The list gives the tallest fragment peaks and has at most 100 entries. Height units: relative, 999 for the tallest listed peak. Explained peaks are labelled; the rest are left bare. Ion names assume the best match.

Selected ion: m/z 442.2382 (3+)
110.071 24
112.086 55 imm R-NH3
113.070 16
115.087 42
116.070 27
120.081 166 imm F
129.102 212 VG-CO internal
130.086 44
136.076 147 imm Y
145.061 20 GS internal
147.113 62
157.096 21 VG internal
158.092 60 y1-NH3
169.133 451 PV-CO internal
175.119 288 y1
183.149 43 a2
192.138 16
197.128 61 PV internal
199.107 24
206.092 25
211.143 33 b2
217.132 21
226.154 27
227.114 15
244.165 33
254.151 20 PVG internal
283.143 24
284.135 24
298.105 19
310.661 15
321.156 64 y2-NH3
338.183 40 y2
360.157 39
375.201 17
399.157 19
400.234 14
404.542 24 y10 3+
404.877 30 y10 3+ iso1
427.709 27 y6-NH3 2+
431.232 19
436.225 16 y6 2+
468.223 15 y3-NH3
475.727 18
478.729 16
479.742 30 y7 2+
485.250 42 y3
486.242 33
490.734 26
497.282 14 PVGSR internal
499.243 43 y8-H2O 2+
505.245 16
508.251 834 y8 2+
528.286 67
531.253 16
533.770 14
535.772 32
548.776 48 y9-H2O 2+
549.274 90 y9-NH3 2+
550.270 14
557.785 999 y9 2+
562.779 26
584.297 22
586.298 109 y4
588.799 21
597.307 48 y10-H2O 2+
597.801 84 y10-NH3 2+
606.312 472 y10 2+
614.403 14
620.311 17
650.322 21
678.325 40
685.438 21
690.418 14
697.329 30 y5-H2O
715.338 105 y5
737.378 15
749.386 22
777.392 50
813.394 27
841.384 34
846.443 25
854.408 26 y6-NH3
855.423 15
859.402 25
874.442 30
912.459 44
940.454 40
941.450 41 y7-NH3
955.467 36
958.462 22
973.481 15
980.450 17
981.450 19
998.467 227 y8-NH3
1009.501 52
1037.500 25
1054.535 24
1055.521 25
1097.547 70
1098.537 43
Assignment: IPVGSRETFYR
Match confidence: 99%
Molecular formula: C60H93N17O17
Theoretical neutral mass: 1323.6935 Da
Intensity explained: 75%
Residues whose order the peaks leave open: none

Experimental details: The data were collected using HCD fragmentation. Material: synthetic peptides.